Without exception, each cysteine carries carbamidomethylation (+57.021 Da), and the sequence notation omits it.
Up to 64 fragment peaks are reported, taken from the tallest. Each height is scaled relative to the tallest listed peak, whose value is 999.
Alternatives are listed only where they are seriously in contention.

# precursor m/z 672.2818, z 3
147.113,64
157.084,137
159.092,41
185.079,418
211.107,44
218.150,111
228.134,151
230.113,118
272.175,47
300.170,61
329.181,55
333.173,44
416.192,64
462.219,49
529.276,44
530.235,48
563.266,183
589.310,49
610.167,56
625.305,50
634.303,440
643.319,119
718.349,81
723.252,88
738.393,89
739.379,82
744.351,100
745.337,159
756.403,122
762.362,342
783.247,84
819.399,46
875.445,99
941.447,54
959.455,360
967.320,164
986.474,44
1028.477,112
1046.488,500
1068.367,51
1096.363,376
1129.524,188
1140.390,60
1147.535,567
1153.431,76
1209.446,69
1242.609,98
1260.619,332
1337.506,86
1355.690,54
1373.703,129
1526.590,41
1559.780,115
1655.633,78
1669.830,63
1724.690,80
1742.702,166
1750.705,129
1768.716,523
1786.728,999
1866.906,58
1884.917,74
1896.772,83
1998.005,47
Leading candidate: TQLEELEDELQATEDAK and an iron(III) ion in place of three protons (+52.911 Da), position not fixed by the fragments
Posterior probability: 90%
Neutral mass: 2013.824 Da
Fragment ions:
ion	m/z
y1	147.113
y2	218.150
b2	230.113
y3	333.173
y4	462.219
y5	563.266
y6	634.303
y7-H2O	744.351
y7-NH3	745.337
y7	762.362
y8	875.445
y9-H2O	986.474
b9	1140.390

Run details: Sample origin: Mus musculus. Recorded for this sample: material: CD4+ effector T cells; extract: Strep-Tactin affinity purification of PD-1 complexes. For digestion, trypsin was used. Analysis was carried out on Orbitrap Fusion Lumos. Fragments with a clear isotope pattern were recalculated as singly charged ions.